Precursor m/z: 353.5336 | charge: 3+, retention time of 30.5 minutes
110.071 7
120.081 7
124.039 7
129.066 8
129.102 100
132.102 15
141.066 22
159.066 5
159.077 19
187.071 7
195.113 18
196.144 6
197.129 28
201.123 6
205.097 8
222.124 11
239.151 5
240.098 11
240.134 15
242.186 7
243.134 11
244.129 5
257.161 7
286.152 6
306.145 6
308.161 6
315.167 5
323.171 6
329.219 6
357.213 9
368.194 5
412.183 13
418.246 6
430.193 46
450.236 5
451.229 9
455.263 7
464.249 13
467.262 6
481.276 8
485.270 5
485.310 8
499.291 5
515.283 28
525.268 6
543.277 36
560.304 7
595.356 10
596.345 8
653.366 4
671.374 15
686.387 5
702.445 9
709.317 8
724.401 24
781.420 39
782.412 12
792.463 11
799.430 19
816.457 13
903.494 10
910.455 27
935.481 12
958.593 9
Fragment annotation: 132.102 y1 +L | 187.071 b2 +GE | 315.167 b3 +K | 430.193 b4 +D | 543.277 b5 +L | 671.374 b6 +K | 799.430 b7 +Q | 464.249 b8(2+) +Q | 243.134 y2-NH3 | 499.291 y4-NH3 | 412.183 b4-H2O | 525.268 b5-H2O | 653.366 b6-H2O | 781.420 b7-H2O | 782.412 b7-NH3 | 910.455 b8-NH3 | 159.077 a2 | 515.283 a5 | 357.213 internal-KDL | 485.270 internal-DLKQ | 485.310 internal-KDLK
Best hit: GEKDLKQQL (prob. 0.99)
Modifications: none
Elemental formula: C45H79N13O16
Theoretical neutral mass: 1057.5768 Da
Error: +2.1 ppm
Backbone bonds with an ion: 7 of 8
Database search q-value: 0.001
Protein's organism: Homo sapiens
Precursor neutral mass: 1057.579 Da

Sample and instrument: This one is from Homo sapiens. The sample: material: primary tumor tissue (large intestine); clinical group: colorectal adenocarcinoma; extract: HLA class I peptides (W6/32 immunoprecipitation). The peptides were analyzed without enzymatic digestion. Acquisition instrument: Orbitrap Ascend.